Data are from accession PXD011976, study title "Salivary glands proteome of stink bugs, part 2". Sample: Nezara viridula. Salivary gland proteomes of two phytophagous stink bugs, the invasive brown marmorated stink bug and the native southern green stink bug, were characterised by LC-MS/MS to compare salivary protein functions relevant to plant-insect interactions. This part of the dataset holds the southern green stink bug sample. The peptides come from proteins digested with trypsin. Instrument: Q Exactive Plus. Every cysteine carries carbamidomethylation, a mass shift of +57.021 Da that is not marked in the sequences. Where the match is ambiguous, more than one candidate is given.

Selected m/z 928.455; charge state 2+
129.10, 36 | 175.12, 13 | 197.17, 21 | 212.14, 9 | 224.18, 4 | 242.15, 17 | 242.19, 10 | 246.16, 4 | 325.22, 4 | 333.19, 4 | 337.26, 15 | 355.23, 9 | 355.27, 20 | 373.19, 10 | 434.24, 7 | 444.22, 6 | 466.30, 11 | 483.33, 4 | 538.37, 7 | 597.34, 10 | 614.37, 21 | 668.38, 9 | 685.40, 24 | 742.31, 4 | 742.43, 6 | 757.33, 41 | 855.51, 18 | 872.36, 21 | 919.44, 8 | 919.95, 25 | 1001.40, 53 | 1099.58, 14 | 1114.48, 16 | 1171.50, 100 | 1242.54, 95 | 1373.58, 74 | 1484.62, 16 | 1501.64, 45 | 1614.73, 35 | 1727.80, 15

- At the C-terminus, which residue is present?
  Arginine, i.e. R.

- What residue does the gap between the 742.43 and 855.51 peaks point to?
  Gap 113.08: leucine or isoleucine (L/I), residue mass 113.08.

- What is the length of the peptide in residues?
  It has 16 residues.

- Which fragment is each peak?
  175.12 -> y1 | 246.16 -> y2 | 333.19 -> y3 | 434.24 -> y4 | 757.33 -> y6 | 872.36 -> y7 | 1001.40 -> y8 | 1114.48 -> y9 | 1171.50 -> y10 | 1242.54 -> y11 | 1373.58 -> y12 | 1501.64 -> y13 | 1614.73 -> y14 | 1727.80 -> y15 | 242.19 -> b2 | 355.27 -> b3 | 483.33 -> b4 | 614.37 -> b5 | 685.40 -> b6 | 742.43 -> b7 | 855.51 -> b8 | 1099.58 -> b10 | 1484.62 -> y13-NH3 | 742.31 -> y13-H2O^2 | 224.18 -> b2-H2O | 337.26 -> b3-H2O | 466.30 -> b4-NH3 | 597.34 -> b5-NH3 | 668.38 -> b6-NH3 | 919.44 -> p-H2O^2 | 919.95 -> p-NH3^2 | 242.15 -> int. LQ | 355.23 -> int. LLQ | 373.19 -> int. LQM

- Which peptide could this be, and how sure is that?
  KLLQMAGIEDCYTSAR (99%)

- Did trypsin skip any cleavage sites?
  Yes; the enzyme missed 1, after K1.

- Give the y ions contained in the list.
  y1, y2, y3, y4, y6, y7, y8, y9, y10, y11, y12, y13, y14 and y15.